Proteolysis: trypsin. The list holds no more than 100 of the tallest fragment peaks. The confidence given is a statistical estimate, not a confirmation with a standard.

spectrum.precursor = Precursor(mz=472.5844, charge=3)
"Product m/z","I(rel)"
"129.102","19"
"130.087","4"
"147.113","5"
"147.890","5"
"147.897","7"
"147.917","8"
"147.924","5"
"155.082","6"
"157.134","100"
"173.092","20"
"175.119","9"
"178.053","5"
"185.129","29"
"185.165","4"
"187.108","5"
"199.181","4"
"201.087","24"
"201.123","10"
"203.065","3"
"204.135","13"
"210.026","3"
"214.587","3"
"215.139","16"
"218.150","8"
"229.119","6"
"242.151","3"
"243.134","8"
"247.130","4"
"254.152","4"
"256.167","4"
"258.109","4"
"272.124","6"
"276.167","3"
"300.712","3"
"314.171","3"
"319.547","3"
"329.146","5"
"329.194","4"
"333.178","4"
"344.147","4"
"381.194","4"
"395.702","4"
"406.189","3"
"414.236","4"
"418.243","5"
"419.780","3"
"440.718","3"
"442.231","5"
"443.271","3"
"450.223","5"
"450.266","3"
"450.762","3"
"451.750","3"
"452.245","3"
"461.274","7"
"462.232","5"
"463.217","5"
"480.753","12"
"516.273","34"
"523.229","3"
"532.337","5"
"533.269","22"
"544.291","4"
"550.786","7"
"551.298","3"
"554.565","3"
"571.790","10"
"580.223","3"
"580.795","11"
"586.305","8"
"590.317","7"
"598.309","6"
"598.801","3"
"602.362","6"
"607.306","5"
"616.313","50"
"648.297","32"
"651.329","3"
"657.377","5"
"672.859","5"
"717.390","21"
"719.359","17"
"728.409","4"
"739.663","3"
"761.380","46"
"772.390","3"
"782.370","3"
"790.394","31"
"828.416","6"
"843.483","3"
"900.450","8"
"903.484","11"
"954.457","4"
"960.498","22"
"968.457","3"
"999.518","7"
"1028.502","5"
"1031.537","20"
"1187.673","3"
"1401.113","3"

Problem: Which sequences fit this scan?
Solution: ALAEAGLAEEKEGK
Conf.: 99%

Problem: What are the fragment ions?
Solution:
129.102: y1-H2O
130.087: y1-NH3
147.113: y1
157.134: a2
173.092: internal-AE-CO
185.129: b2
187.108: y2-NH3
201.087: internal-AE
204.135: y2
242.151: internal-AGL
256.167: b3
258.109: internal-EAG
272.124: internal-AEA
314.171: internal-LAE
329.146: internal-AEAG
333.178: y3
395.702: y7 2+
452.245: y8 2+
461.274: y4
480.753: y9 2+
516.273: y10 2+
571.790: y11-H2O 2+
580.795: y11 2+
590.317: y5
607.306: y12-H2O 2+
616.313: y12 2+
672.859: y13 2+
719.359: y6
772.390: y7-H2O
790.394: y7
903.484: y8
960.498: y9
1031.537: y10

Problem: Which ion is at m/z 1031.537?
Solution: m/z 1031.537 is identified as y10, representing the last 10 residues (AGLAEEKEGK), charge 1+.

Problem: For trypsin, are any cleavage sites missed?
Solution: 1 left uncut: after K11.

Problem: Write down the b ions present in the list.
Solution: b2 and b3.

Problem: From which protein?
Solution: Conserved domain protein (cbdbA1670, A0A916KNY6), residues 48 to 61.